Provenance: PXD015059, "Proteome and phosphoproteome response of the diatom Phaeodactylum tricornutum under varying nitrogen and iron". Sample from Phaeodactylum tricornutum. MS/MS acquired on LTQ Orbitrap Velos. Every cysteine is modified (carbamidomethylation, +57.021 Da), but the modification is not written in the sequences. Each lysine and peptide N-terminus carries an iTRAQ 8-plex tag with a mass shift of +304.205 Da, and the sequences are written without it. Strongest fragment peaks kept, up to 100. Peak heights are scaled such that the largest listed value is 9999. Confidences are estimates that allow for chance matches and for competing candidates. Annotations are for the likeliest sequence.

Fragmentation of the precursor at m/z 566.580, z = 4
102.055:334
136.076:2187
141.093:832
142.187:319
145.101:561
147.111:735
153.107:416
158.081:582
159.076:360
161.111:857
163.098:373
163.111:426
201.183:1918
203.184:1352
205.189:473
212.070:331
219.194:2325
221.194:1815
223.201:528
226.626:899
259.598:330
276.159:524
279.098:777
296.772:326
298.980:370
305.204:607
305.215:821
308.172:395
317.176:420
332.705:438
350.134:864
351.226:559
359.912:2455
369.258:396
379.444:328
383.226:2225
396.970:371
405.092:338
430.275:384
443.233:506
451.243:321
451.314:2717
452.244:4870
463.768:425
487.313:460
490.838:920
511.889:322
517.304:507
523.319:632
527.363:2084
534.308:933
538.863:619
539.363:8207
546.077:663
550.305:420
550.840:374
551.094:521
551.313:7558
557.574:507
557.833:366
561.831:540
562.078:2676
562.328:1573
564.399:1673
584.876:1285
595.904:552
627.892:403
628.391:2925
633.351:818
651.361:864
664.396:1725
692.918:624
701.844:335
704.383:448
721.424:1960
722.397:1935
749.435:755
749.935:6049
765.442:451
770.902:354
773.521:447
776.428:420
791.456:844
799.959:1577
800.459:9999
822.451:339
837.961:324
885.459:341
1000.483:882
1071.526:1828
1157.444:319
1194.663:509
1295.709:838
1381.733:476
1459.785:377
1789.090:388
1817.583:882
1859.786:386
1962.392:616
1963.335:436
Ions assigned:
102.055 imm E
159.076 int TG
305.215 tag ion
451.314 y1
452.244 b1
487.313 b2-64
523.319 a2
527.363 y4^2+
551.313 b2
562.078 precursor-18^4+
562.328 precursor-17^4+
564.399 y2
584.876 y5^2+
628.391 y6^2+
664.396 b3
692.918 y7^2+
721.424 y8^2+
749.935 y9^2+
765.442 b4
791.456 y10-18^2+
800.459 y10^2+
Suggested sequence: M(+15.99)VLTGGESDGKLK
Certainty: confident
Next best: none
PTMs: oxidation on M1; Molecular formula: C77[13C]21H171N24[15N]3O30S; Calculated mass: 2262.3021 Da; Matched intensity: 45%; Bond coverage: 11 of 12